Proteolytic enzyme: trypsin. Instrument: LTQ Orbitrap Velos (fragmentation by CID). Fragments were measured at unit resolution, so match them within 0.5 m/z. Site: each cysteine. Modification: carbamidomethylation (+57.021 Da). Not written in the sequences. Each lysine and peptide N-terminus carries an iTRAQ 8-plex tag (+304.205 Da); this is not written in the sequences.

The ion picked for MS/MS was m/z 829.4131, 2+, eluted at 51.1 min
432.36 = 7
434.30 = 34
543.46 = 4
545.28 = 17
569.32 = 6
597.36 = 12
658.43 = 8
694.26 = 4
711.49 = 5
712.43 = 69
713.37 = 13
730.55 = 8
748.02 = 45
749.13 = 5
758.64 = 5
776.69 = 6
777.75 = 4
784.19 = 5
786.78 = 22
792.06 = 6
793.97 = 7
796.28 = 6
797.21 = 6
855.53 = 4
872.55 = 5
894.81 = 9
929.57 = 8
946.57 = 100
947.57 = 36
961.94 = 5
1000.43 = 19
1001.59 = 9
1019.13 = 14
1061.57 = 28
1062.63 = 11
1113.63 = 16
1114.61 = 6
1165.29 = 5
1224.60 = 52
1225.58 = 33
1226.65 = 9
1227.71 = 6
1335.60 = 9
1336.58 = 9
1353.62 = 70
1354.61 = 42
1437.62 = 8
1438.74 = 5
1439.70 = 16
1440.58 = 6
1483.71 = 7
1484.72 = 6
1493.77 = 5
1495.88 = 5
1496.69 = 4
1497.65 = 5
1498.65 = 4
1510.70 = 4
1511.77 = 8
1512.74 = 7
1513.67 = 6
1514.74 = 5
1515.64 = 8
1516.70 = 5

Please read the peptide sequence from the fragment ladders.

The precursor sits at m/z 829.4131 with charge 2+, so the neutral mass is 1656.812 Da.

y series, C-terminal end first, starting from the mass of water plus a proton (19.018):
y? 432.36: +413.34 = a gap, left open
y? 545.28: +112.92 = L/I
y? 658.43: +113.15 = L/I
y? 946.57: +288.14 = possibly C(+57.02) + Q
y? 1061.57: +115.00 = D
y? 1224.60: +163.03 = Y
Subtract the last y ion from the whole peptide (MH+): 433.22 = E with the terminal +304.21

b ladder as read from the N-terminus, with a proton (1.007) as the base:
b1 434.30: +433.29 = E with the terminal +304.21
b2 597.36: +163.06 = Y
b3 712.43: +115.07 = D
b4 872.55: +160.12 = C(+57.02)
b5 1000.43: +127.88 = Q
b6 1113.63: +113.20 = L/I
b7 1226.65: +113.02 = L/I
b9 1483.71: +257.06 = possibly A + W, or C(+57.02) + P, or E + Q, or R + T
Last b ion to MH+ minus water: 156.10 = R

So far the sequence reads EYDCQLL[gap 257.06]R, with masses in place of the unread parts. Mass does not tell L from I, so L stands for either.

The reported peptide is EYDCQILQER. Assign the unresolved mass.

257.06: QE, 257.101 by calculation
The whole peptide comes to 1656.808 Da, against 1656.812 measured.

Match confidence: 99%
Fragment matches: 432.36 is y3, 545.28 is y4, 658.43 is y5, 946.57 is y7, 1061.57 is y8, 1224.60 is y9, 434.30 is b1, 597.36 is b2, 712.43 is b3, 872.55 is b4, 1000.43 is b5, 1113.63 is b6, 1226.65 is b7, 1483.71 is b9, 929.57 is y7-NH3, 694.26 is b3-H2O, 1336.58 is b8-H2O, 569.32 is a2, 713.37 is b3 13C, 947.57 is y7 13C, 1001.59 is b5 13C, 1062.63 is y8 13C, 1114.61 is b6 13C, 1225.58 is y9 13C, 1227.71 is b7 13C, 1484.72 is b9 13C